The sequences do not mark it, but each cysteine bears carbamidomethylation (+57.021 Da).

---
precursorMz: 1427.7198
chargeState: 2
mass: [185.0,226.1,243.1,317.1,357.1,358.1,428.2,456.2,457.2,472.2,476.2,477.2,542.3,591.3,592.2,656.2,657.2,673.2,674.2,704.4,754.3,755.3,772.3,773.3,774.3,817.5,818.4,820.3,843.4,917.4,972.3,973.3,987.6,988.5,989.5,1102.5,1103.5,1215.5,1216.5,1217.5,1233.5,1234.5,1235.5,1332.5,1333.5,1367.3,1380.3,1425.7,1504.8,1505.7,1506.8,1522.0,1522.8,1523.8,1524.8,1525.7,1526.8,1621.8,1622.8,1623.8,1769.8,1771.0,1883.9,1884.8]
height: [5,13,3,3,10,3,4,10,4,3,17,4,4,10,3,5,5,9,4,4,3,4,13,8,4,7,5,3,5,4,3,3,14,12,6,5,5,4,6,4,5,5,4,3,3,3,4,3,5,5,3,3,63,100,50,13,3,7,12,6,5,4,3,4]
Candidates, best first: {"SNDPQMVAENFVPPLLDAVLIDYQR[Label:13C(6)15N(4)]": "very strong"}
Modifications: a heavy SILAC label on R25
Precursor mass error: +0.1 ppm
Explained intensity: 47%
Protein match: Exportin-1 (XPO1, O14980)
Location: 766-790
Observed mass: 2853.425 Da
Peaks accounted for: 476.2 (y3), 591.3 (y4), 704.4 (y5), 817.5 (y6), 987.6 (y8), 1102.5 (y9), 1425.7 (y12), 1522.8 (y13), 317.1 (b3), 542.3 (b5), 673.2 (b6), 772.3 (b7), 843.4 (b8), 972.3 (b9), 1233.5 (b11), 1332.5 (b12), 1504.8 (y13-H2O), 1505.7 (y13-NH3), 656.2 (b6-NH3), 754.3 (b7-H2O), 755.3 (b7-NH3), 1215.5 (b11-H2O), 1216.5 (b11-NH3), 1622.8 (b15-NH3), 477.2 (y3 isotope), 592.2 (y4 isotope), 674.2 (b6 isotope), 773.3 (b7 isotope), 818.4 (y6 isotope), 1103.5 (y9 isotope), 1217.5 (b11-NH3 isotope), 1234.5 (b11 isotope), 1333.5 (b12 isotope), 1506.8 (y13-NH3 isotope), 1623.8 (b15-NH3 isotope)

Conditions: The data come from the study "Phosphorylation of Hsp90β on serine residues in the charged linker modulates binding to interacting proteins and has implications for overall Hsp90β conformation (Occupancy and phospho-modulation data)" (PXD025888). organism=Homo sapiens. Tandem mass spectra were obtained on Orbitrap Fusion. Fragments were measured at unit resolution, so match them within 0.5 m/z.